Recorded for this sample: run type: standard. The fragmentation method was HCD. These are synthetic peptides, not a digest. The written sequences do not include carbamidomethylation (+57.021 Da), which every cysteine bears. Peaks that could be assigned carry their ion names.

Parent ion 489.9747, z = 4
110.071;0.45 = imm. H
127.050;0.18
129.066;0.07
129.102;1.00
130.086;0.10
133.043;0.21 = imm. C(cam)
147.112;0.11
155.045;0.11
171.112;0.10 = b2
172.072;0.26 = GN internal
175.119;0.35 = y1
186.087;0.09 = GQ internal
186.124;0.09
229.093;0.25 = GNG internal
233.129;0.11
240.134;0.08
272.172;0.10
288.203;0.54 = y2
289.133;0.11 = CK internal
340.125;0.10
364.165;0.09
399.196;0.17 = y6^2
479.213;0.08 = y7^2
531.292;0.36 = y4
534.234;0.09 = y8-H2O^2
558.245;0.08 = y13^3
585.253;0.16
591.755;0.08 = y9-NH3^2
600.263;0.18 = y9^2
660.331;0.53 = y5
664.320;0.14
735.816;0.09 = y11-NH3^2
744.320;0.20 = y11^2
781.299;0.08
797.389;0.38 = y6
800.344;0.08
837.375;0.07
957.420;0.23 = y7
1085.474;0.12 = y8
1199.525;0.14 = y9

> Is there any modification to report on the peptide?
No, none to report.

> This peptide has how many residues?
Residues: 16.

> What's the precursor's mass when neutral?
Taking the proton mass 1.00728 off the m/z and then multiplying by 4 gives 1955.870 Da.

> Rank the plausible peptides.
1) IGNGQCKNQCHENEIR | very high

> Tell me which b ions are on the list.
b2.

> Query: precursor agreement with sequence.
The error is +0.3 ppm relative to the theoretical m/z of 489.9745.

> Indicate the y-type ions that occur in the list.
y1, y2, y4, y5, y6, y7, y8, y9, y11 and y13.

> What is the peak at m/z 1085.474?
The signal at m/z 1085.474 is annotated y8: the last 8 residues (QCHENEIR), charge 1+.